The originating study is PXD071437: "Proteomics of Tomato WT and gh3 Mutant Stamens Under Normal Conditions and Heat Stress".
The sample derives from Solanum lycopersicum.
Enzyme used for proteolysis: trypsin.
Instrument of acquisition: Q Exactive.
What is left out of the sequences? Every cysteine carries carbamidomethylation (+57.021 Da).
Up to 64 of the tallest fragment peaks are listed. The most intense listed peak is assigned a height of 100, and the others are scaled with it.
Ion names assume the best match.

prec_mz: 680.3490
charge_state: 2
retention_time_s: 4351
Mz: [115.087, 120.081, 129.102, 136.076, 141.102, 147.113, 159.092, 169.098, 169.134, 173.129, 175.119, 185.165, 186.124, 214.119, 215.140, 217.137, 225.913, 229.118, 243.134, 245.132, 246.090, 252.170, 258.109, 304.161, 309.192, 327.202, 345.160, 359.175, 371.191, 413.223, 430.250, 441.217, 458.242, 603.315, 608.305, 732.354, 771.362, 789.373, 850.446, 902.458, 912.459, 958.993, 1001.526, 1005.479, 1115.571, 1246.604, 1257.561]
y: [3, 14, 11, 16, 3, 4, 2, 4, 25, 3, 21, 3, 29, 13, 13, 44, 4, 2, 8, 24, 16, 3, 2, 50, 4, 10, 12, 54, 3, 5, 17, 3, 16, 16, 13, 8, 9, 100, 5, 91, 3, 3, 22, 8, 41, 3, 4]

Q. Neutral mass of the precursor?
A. Subtract 1.00728 from the m/z and multiply the result by 2: 1358.683 Da.

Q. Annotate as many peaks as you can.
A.
175.12,y1
186.12,internal NV-CO
214.12,internal NV
217.14,a2
229.12,internal ID
245.13,b2
246.09,internal MN
258.11,internal GEA
304.16,y2
327.20,internal NVI
345.16,internal MNV
359.18,b3
371.19,internal IGEA
430.25,a4
441.22,b4-NH3
458.24,b4
603.32,y5
732.35,y6
771.36,y7-H2O
789.37,y7
902.46,y8
1001.53,y9
1115.57,y10
1246.60,y11

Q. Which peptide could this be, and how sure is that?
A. IMNVIGEAIDER
Confidence: very high

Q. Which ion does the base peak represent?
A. m/z 789.373 is y7: the last 7 residues (GEAIDER), charge 1+.

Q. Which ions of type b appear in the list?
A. b2, b3 and b4.

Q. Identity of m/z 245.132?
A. The peak at m/z 245.132 is b2: the first 2 residues (IM), charge 1+.

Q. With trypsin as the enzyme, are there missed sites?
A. No missed cleavages.